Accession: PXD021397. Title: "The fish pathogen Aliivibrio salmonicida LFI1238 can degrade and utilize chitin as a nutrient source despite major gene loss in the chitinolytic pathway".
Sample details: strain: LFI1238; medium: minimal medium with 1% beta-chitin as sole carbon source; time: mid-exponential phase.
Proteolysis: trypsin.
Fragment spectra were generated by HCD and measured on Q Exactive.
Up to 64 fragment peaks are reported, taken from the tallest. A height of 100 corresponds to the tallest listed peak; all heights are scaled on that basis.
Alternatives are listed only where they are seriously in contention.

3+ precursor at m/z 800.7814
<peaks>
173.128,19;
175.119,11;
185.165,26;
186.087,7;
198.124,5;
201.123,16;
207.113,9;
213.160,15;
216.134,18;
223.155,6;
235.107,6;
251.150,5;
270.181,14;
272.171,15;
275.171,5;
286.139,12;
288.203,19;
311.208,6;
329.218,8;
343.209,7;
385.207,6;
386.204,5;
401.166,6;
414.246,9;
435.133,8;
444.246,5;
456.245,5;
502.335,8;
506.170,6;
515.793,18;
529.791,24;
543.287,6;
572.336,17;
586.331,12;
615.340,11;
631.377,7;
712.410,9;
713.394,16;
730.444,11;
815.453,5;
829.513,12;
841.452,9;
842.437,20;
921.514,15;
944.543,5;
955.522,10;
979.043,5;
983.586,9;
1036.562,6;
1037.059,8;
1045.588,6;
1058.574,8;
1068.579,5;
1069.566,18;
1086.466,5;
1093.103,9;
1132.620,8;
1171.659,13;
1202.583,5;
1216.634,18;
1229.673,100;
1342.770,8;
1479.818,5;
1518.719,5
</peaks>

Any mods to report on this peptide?
No modification to report.

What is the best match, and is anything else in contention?
SKLDGLLGHHIPSTDVVEILTR (99%)

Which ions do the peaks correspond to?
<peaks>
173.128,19 none;
175.119,11 y1;
185.165,26 none;
186.087,7 none;
198.124,5 b2-H2O;
201.123,16 none;
207.113,9 none;
213.160,15 none;
216.134,18 b2;
223.155,6 int HI-CO;
235.107,6 none;
251.150,5 int HI;
270.181,14 none;
272.171,15 none;
275.171,5 none;
286.139,12 int LDG;
288.203,19 none;
311.208,6 b3-H2O;
329.218,8 b3;
343.209,7 none;
385.207,6 none;
386.204,5 none;
401.166,6 int PSTD;
414.246,9 none;
435.133,8 none;
444.246,5 b4;
456.245,5 none;
502.335,8 y4;
506.170,6 none;
515.793,18 none;
529.791,24 b10^2;
543.287,6 none;
572.336,17 none;
586.331,12 b11^2;
615.340,11 y11^2;
631.377,7 y5;
712.410,9 none;
713.394,16 none;
730.444,11 y6;
815.453,5 none;
829.513,12 y7;
841.452,9 none;
842.437,20 none;
921.514,15 b9;
944.543,5 y8;
955.522,10 none;
979.043,5 y18^2;
983.586,9 none;
1036.562,6 y19^2;
1037.059,8 y19^2 13C;
1045.588,6 y9;
1058.574,8 b10;
1068.579,5 none;
1069.566,18 none;
1086.466,5 none;
1093.103,9 y20^2;
1132.620,8 y10;
1171.659,13 b11;
1202.583,5 none;
1216.634,18 none;
1229.673,100 y11;
1342.770,8 none;
1479.818,5 y13;
1518.719,5 none
</peaks>

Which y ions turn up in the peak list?
y1, y4, y5, y6, y7, y8, y9, y10, y11, y13, y18, y19 and y20.

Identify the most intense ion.
m/z 1229.673 = y11; the last 11 residues (PSTDVVEILTR), charge 1+.